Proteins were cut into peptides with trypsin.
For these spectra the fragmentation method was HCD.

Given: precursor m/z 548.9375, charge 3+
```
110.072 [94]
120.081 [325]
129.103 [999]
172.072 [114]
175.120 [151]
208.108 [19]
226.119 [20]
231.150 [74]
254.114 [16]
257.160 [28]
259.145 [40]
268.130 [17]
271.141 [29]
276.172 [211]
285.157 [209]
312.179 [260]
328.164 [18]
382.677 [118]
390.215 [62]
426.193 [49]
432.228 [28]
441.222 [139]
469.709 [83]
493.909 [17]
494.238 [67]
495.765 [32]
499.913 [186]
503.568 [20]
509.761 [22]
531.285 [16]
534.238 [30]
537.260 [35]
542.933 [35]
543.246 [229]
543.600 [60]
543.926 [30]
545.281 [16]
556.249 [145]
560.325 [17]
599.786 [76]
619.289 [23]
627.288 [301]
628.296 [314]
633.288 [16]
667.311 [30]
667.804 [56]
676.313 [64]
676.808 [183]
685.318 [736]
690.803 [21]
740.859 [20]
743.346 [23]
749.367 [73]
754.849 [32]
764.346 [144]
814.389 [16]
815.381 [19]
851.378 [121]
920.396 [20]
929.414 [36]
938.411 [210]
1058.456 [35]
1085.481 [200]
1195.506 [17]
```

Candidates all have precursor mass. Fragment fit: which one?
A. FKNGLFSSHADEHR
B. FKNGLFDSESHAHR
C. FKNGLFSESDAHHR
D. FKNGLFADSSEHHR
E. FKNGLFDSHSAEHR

A (FKNGLFSSHADEHR).

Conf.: 0.99
Fragment assignments: 110.07 = Imm-H; 120.08 = Imm-F; 172.07 = internal NG; 175.12 = y1+; 259.15 = b2-NH3+; 276.17 = b2+; 285.16 = internal NGL; 312.18 = y2+; 382.68 = y6++; 390.22 = b3+; 426.19 = y7++; 432.23 = b8-H2O++; 441.22 = y3+; 469.71 = y8++; 499.91 = y13+++; 509.76 = b9++; 534.24 = y9-H2O++; 542.93 = precursor-H2O+++; 543.25 = y9++; 545.28 = b10++; 556.25 = y4+; 560.33 = b5+; 599.79 = y10++; 619.29 = y11-H2O++; 627.29 = y5+; 628.30 = y11++; 667.31 = b12++; 676.31 = y12-H2O++; 676.81 = y12-NH3++; 685.32 = y12++; 740.86 = y13-NH3++; 749.37 = y13++; 764.35 = y6+; 851.38 = y7+; 920.40 = y8-H2O+; 938.41 = y8+; 1085.48 = y9+